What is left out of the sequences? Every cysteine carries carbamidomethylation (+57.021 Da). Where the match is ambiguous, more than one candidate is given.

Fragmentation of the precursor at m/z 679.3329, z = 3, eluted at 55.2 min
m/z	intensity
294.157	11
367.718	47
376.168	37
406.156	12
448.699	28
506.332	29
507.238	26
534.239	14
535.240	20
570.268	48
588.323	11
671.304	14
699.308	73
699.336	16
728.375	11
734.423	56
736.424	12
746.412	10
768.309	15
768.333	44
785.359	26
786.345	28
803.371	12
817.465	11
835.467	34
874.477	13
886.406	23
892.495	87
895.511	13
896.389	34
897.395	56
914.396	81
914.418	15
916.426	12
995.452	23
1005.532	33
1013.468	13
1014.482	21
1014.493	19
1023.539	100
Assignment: GHVFEESQVMGTPMFIVK
Confidence: 99%
Lower-ranked matches: none found
Mods: none
Theoretical neutral mass: 2034.9907 Da
Precursor error: -6.8 ppm
Backbone bonds with an ion: 10 of 17
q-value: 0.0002
Measured neutral mass: 2034.977 Da
Peak annotations: b3 = 294.16 | y6(2+) = 367.72 | int PMF = 376.17 | b8-H2O(2+) = 448.70 | y4 = 506.33 | b9(2+) = 507.24 | b5 = 570.27 | int PMFIV = 588.32 | b6 = 699.31 | y6 = 734.42 | b7-H2O = 768.33 | b7 = 786.35 | y7-H2O = 817.47 | y7 = 835.47 | y8-H2O = 874.48 | a8 = 886.41 | y8 = 892.50 | b8-H2O = 896.39 | b8 = 914.40 | b9-H2O = 995.45 | y9-H2O = 1005.53 | b9 = 1013.47 | y9 = 1023.54

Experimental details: Cleavage enzyme: trypsin. Measured on timsTOF Pro.